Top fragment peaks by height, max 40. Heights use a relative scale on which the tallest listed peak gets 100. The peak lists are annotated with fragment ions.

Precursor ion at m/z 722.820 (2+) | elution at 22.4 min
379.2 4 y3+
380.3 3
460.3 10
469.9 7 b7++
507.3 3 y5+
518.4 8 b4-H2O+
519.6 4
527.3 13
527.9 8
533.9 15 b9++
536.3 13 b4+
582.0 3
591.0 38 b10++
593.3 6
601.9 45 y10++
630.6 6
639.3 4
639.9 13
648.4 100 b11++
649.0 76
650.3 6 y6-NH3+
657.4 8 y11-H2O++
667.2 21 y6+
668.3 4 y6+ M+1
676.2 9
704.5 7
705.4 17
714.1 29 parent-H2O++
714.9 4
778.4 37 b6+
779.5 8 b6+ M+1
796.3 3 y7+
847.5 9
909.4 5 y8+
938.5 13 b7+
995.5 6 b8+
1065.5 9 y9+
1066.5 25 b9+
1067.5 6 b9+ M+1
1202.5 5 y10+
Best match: LEHRLEC(cam)GANDM
ID confidence: almost certain, 99%
Share of listed intensity explained: 68%
Bonds covered: 10 of 11
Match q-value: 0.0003
From protein: Uromodulin (UMOD, P07911)
Location: 329-340
Termini: one end was not made by the enzyme

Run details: organism=Homo sapiens. The sample: method: Orbitrap Fusion Lumos, chymotrypsin digest, CID. The digesting enzyme was chymotrypsin. MS2 fragmentation method: CID. Fragments were measured at unit resolution, so match them within 0.5 m/z.